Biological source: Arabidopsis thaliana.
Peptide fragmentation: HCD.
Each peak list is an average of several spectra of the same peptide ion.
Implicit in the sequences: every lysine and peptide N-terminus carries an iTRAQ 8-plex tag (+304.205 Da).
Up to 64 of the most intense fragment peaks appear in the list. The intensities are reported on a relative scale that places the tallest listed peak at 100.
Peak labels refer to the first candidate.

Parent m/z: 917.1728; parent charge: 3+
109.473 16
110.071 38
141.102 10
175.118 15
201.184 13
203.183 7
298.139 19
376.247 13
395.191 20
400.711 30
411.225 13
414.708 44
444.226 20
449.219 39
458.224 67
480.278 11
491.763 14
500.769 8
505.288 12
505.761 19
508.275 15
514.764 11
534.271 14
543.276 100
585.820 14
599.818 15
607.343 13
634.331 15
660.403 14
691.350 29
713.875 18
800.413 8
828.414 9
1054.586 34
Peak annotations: 110.071 -> Imm-H, 175.118 -> y1, 298.139 -> PAE internal, 376.247 -> b1, 395.191 -> PPAE internal, 411.225 -> PAEL internal, 414.708 -> b5^2, 449.219 -> b6-H2O^2, 458.224 -> b6^2, 505.288 -> b2, 505.761 -> b7-H2O^2, 508.275 -> PPAEL internal, 514.764 -> b7^2, 534.271 -> b8-H2O^2, 543.276 -> b8^2, 599.818 -> b9^2, 607.343 -> PPAELV internal, 634.331 -> b3, 660.403 -> y6, 691.350 -> b4, 713.875 -> b11^2, 800.413 -> a5, 828.414 -> b5, 1054.586 -> y10
Shortlist:
1) AEEGHSLGLIDAVVPPAELVTTAR	99%
Modifications: only the fixed ones
Molecular formula: C114[13C]7H201N32[15N]O39
Backbone bonds with an ion: 13 of 23
Organism: Arabidopsis thaliana
Order not shown by the fragments: I10-D11, A12-V14, P15-E18, L19-A23